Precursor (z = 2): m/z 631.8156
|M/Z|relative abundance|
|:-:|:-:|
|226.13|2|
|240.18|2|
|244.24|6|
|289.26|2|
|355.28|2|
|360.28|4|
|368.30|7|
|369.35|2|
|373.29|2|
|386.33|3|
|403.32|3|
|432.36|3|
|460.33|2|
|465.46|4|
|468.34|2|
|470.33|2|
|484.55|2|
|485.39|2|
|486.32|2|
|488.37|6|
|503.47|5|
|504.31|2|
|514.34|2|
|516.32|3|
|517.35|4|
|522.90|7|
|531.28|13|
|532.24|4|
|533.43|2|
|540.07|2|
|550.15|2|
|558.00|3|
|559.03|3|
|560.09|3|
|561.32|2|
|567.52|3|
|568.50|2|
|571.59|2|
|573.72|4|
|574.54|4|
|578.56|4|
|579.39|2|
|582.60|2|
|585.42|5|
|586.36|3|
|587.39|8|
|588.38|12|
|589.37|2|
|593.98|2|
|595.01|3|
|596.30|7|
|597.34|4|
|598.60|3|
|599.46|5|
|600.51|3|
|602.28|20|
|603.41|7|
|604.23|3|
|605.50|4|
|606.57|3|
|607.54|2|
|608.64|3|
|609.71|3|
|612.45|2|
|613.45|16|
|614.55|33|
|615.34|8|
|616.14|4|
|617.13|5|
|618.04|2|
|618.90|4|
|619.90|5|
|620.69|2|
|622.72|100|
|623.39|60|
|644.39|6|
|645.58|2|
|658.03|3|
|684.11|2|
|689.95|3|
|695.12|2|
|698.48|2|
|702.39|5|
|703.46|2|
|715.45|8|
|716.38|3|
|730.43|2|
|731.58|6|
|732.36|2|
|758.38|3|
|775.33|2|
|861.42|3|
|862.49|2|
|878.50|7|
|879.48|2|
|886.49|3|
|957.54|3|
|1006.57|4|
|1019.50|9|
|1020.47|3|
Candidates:
- QQQYLNQANR (99%)
Molecular formula: C52H83N19O18 | Theoretical neutral mass: 1261.6163 Da | Precursor mass error: +0.2 ppm | Bonds covered: 7 of 9 | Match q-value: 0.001
Ion assignments: {"y2": 289.26, "y3": 360.28, "b3-17": 368.30, "b3-17 13C": 369.35, "y4": 488.37, "b4-17": 531.28, "b4-17 13C": 532.24, "y5": 602.28, "y5 13C": 603.41, "precursor-18^2+": 622.72, "b5-17": 644.39, "b5-17 13C": 645.58, "y6": 715.45, "y6 13C": 716.38, "b6-17": 758.38, "y7": 878.50, "y7 13C": 879.48, "b7-17": 886.49, "b8-17": 957.54, "y8": 1006.57}

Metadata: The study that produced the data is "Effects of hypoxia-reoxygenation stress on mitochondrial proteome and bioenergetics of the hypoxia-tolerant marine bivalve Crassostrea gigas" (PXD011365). This one is from Magallana gigas. Digest: trypsin. MS2 resolution: low (0.5 m/z tolerance).